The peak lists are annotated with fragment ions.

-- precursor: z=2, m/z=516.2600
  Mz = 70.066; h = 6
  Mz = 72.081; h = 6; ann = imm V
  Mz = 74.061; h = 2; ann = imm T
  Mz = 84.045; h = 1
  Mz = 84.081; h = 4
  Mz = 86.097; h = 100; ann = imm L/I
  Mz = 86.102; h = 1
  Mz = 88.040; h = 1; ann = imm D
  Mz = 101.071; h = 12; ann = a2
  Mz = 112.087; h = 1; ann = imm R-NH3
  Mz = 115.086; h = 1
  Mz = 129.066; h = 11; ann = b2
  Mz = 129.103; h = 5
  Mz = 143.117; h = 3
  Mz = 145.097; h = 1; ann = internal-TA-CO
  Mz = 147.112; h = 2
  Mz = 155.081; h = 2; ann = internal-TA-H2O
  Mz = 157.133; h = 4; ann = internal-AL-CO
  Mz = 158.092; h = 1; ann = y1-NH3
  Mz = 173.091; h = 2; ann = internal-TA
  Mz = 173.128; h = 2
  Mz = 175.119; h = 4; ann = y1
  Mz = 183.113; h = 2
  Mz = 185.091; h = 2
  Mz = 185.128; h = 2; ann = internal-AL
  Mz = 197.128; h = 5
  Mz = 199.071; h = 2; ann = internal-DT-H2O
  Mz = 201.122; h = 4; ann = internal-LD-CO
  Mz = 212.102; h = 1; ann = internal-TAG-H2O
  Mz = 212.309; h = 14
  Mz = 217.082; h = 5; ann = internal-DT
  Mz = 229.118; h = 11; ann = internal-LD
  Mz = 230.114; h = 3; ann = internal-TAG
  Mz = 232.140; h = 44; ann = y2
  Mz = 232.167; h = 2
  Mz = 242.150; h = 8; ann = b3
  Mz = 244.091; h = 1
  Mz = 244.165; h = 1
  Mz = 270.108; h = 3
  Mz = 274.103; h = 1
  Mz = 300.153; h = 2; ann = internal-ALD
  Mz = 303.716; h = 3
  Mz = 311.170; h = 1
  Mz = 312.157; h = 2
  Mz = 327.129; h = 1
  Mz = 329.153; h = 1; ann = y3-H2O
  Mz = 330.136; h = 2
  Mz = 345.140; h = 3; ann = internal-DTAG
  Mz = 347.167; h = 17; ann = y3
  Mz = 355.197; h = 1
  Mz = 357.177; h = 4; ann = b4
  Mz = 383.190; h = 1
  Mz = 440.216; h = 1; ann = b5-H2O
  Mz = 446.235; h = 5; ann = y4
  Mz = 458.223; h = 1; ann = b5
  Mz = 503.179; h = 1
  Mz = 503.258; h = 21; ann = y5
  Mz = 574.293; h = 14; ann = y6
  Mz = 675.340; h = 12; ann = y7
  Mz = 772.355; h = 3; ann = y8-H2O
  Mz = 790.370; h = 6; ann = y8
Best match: GALDTAGVDGR (confidence 99%)
Precursor mass error: +1.1 ppm
Explained intensity: 82%
Bond coverage: 9 of 10
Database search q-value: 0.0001
Taxon: Fructobacillus tropaeoli
Residues the ladder does not order: G1-A2

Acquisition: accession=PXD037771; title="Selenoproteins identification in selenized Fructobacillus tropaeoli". The sample derives from Fructobacillus tropaeoli. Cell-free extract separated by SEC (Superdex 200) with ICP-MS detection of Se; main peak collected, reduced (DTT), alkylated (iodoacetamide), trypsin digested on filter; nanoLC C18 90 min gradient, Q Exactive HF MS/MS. Recorded for this sample: strain: CRL 2034; material: cell-free extract; medium: MRSf; time: 24 h growth; extract: size-exclusion chromatography selenium peak fraction, trypsin digest. Protease: trypsin. MS instrument: Q Exactive HF | fragmentation: HCD.